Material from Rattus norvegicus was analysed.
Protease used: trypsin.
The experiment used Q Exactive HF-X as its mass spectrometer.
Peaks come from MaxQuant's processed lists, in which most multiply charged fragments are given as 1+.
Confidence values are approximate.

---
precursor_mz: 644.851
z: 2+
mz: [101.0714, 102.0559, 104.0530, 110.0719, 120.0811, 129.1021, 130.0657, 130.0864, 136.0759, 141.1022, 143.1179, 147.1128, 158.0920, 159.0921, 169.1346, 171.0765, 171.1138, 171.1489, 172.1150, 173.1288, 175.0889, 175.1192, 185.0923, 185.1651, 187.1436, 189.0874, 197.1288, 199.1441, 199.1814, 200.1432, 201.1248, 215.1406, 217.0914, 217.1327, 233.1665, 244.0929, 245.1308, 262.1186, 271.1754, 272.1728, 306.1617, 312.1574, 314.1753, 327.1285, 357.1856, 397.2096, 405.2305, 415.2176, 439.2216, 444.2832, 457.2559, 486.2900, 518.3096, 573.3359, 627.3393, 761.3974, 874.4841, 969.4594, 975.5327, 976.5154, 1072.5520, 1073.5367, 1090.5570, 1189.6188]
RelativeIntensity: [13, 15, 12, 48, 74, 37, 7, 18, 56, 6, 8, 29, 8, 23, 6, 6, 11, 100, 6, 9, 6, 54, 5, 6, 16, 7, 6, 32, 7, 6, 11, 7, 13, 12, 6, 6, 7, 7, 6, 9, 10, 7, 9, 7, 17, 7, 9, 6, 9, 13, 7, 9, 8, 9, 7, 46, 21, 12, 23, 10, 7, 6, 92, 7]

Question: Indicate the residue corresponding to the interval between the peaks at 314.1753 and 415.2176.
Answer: The gap is 101.0423, which matches threonine (T), residue mass 101.0477.

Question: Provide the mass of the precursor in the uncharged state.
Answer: Applying (m/z − 1.00728) × 2 yields 1287.687 Da.

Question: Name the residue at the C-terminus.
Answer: It is arginine (R).

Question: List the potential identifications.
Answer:
- VVDTIDQLVMR (confidence 0.99)

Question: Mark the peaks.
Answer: 101.0714 [Q immonium], 104.0530 [M immonium], 158.0920 [y1-NH3+], 171.1489 [a2+], 175.1192 [y1+], 187.1436 [internal TI-CO], 197.1288 [internal TI-H2O], 199.1441 [b2+], 215.1406 [internal TI], 244.0929 [internal DQ], 306.1617 [y2+], 314.1753 [b3+], 397.2096 [b4-H2O+], 405.2305 [y3+], 415.2176 [b4+], 518.3096 [y4+], 761.3974 [y6+], 874.4841 [y7+], 975.5327 [y8+], 1072.5520 [y9-H2O+], 1073.5367 [y9-NH3+], 1090.5570 [y9+], 1189.6188 [y10+]

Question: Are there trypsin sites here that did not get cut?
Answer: No missed cleavages.

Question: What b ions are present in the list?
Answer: b2, b3 and b4.